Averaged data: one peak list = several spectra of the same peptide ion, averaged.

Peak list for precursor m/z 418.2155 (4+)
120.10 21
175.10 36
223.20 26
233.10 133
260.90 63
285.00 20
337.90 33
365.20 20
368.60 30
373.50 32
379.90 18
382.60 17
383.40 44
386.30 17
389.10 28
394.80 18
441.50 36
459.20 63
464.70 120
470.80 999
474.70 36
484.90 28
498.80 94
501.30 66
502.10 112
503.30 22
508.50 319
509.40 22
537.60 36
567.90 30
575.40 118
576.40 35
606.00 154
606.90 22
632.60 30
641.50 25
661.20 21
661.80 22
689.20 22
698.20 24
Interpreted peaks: 260.90 (y(2) +NK), 498.80 (y(8)(2+)), 508.50 (y(13)(3+)), 389.10 (b(3) +M(ox)KL), 502.10 (b(4) +L), 661.80 (b(11)(2+)), 503.30 (b(4) 13C)
Possible identities:
- M(ox)KLLTANFLNC(cam)SNK (firm)
PTMs: oxidation on M1 and carbamidomethylation on C11 | Elemental formula: C71H120N20O22S2 | Bond coverage: 6 of 13 | Protein: Multifunctional methyltransferase subunit trm112 (trm112, Q09723) | Location: 1-14 | Organism: Schizosaccharomyces pombe | Residues whose order the peaks leave open: K2-L3, T5-A6, N7-C11, N13-K14

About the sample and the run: The analysed material came from Schizosaccharomyces pombe. Ion dissociation was performed by CID. Fragment tolerance: 0.5 m/z.